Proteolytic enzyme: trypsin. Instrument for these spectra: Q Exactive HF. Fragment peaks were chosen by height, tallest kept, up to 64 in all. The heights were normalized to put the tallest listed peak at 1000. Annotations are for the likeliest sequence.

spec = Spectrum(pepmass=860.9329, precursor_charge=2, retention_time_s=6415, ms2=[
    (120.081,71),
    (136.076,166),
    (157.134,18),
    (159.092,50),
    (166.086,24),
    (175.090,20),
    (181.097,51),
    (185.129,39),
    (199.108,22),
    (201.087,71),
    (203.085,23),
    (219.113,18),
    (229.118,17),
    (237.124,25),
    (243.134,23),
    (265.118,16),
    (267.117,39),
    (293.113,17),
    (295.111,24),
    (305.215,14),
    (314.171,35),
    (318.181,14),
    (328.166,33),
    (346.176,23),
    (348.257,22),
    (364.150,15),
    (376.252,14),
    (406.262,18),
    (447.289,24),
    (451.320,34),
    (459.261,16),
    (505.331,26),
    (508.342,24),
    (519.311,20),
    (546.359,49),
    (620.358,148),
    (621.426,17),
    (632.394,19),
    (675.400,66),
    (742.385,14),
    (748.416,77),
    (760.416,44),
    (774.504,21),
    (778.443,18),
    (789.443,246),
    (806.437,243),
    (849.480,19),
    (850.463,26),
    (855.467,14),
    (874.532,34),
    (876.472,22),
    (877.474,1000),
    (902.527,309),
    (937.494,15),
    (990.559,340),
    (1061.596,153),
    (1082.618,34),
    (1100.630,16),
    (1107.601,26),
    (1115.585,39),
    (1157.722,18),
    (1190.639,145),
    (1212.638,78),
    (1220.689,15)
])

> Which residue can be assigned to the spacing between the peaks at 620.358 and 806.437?
Gap 186.079: tryptophan (W), residue mass 186.079.

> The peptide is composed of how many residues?
The peptide has 12 residues.

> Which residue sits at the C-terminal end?
Phenylalanine (F)

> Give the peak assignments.
y1+ +F at 166.09, y2+ +A at 237.12, b1+ +(tmtpro)-T at 406.26, b2+ +V at 505.33, b3+ +D at 620.36, b4+ +W at 806.44, b5+ +A at 877.47, b6+ +L at 990.56, b7+ +A at 1061.60, b8+ +E at 1190.64, y2-H2O+ at 219.11, a4+ at 778.44, a5+ at 849.48, int(AL-CO) at 157.13, int(MA-CO) at 175.09, int(AL) at 185.13, int(AE) at 201.09, int(MA) at 203.09, int(EY-CO) at 265.12, int(YM-CO) at 267.12, int(EY) at 293.11, int(YM) at 295.11, int(LAE) at 314.17, int(AEY) at 364.15, F immonium at 120.08, Y immonium at 136.08, W immonium at 159.09, whole tag at 305.22

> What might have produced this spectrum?
(tmtpro)-TVDWALAEYMAF
Match confidence: 99%

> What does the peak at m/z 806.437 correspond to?
The m/z 806.437 peak is b4+, meaning the first 4 residues (TVDW), charge 1+.